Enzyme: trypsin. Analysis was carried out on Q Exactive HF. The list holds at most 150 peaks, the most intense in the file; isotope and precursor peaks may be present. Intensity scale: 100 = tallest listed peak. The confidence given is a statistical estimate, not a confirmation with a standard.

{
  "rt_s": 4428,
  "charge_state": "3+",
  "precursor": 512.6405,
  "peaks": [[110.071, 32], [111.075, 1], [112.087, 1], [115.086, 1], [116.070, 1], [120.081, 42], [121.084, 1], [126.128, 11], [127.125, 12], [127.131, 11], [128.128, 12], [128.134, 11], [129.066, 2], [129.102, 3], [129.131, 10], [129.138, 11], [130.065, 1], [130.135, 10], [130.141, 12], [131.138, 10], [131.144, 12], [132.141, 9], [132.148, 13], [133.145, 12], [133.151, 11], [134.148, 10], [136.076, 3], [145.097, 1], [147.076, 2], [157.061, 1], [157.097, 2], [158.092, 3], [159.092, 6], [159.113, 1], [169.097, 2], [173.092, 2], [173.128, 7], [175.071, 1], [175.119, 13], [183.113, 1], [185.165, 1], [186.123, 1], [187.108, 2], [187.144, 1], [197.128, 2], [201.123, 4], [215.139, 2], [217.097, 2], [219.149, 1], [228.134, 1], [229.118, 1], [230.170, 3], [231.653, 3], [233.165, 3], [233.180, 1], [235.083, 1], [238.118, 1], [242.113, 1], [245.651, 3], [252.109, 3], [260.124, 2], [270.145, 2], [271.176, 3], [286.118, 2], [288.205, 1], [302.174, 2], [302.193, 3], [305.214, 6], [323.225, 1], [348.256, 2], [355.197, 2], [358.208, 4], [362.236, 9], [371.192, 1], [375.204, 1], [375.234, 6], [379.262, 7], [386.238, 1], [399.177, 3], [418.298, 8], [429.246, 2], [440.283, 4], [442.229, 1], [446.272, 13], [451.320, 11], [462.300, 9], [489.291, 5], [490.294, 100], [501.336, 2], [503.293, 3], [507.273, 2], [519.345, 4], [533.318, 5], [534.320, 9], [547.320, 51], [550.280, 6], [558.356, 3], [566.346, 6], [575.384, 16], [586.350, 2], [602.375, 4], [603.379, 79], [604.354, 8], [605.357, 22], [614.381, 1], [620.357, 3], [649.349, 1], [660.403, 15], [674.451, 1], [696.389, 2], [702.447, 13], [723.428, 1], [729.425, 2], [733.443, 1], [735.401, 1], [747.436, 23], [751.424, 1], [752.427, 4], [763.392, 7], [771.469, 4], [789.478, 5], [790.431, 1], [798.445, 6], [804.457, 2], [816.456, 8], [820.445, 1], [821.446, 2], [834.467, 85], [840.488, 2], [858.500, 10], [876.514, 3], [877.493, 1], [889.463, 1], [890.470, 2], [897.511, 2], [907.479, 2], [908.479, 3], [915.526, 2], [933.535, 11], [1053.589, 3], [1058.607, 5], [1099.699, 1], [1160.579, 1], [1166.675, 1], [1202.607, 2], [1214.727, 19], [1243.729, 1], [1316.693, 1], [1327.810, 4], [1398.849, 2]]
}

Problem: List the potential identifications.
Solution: {"[TMTpro]-GQIVSSITASLR": 0.99}

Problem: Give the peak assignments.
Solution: R-NH3 immonium = 112.087, tag reporter = 126.128, tag reporter = 127.125, tag reporter = 127.131, tag reporter = 128.128, tag reporter = 128.134, tag reporter = 129.131, tag reporter = 129.138, tag reporter = 130.135, tag reporter = 130.141, tag reporter = 131.138, tag reporter = 131.144, tag reporter = 132.141, tag reporter = 132.148, tag reporter = 133.145, tag reporter = 133.151, tag reporter = 134.148, int. TA-CO = 145.097, int. SS-CO = 147.076, int. SS-H2O = 157.061, y_1-NH3+ = 158.092, int. VS-CO = 159.113, int. VS-H2O = 169.097, int. TA = 173.092, int. SI-CO = 173.128, int. SS = 175.071, y_1+ = 175.119, int. SI-H2O = 183.113, int. VS = 187.108, int. IT-CO = 187.144, int. IT-H2O = 197.128, int. SI = 201.123, int. IT = 215.139, int. TAS-H2O = 242.113, int. TAS = 260.124, y_2-NH3+ = 271.176, y_2+ = 288.205, whole tag = 305.214, y_3-NH3+ = 358.208, b_1+ = 362.236, y_3+ = 375.234, y_4-NH3+ = 429.246, y_4+ = 446.272, a_2+ = 462.300, b_2+ = 490.294, y_5+ = 547.320, a_3+ = 575.384, b_3-NH3+ = 586.350, b_3+ = 603.379, y_6+ = 660.403, a_4+ = 674.451, b_4+ = 702.447, y_7-H2O+ = 729.425, y_7+ = 747.436, b_5-H2O+ = 771.469, b_5+ = 789.478, y_8-H2O+ = 816.456, y_8+ = 834.467, b_6-H2O+ = 858.500, b_6+ = 876.514, y_9-H2O+ = 915.526, y_9+ = 933.535

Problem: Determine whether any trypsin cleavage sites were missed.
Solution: The peptide contains none.

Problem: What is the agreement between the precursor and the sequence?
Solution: The theoretical m/z is 512.6407, which gives an error of -0.4 ppm.

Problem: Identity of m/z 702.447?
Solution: At m/z 702.447 the ion is b_4+, which denotes the first 4 residues (GQIV), charge 1+.

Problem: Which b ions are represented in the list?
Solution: b1, b2, b3, b4, b5 and b6.